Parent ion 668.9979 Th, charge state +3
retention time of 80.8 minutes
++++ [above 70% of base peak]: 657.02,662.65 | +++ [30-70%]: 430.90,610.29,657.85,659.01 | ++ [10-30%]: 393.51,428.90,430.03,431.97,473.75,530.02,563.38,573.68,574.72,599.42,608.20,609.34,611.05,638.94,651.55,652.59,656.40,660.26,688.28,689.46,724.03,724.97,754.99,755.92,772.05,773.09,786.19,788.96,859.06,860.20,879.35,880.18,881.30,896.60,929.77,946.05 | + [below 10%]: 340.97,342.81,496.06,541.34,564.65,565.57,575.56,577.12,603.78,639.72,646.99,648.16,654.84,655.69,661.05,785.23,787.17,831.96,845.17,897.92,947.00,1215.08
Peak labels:
430.03: y(7)^2
473.75: b(9)^2 or y(8)^2
496.06: y(4)
530.02: y(9)^2 or b(10)^2
564.65: b(11)-H2O^2
573.68: b(11)^2
608.20: b(12)-H2O^2
610.29: y(10)^2
659.01: y(5)
662.65: prec-H2O^3
754.99: b(14)^2 or y(6)-NH3
772.05: y(6)
786.19: b(8)
859.06: y(7)
896.60: y(15)^2
929.77: b(17)^2
946.05: y(8) or b(9)
Leading candidate: AAAINTIMC(cam)LSSLYDYAK
Match probability: 0.99
Runners-up: nothing close
Mods: carbamidomethylation on C9; Theoretical neutral mass: 2003.9696 Da; Share of listed intensity explained: 36%; Residues whose order the peaks leave open: I4-M8, C9-S11, D15-A17

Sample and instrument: For digestion, trypsin was used. The fragments were produced by CID. The fragment scans are low resolution (about ±0.5 m/z).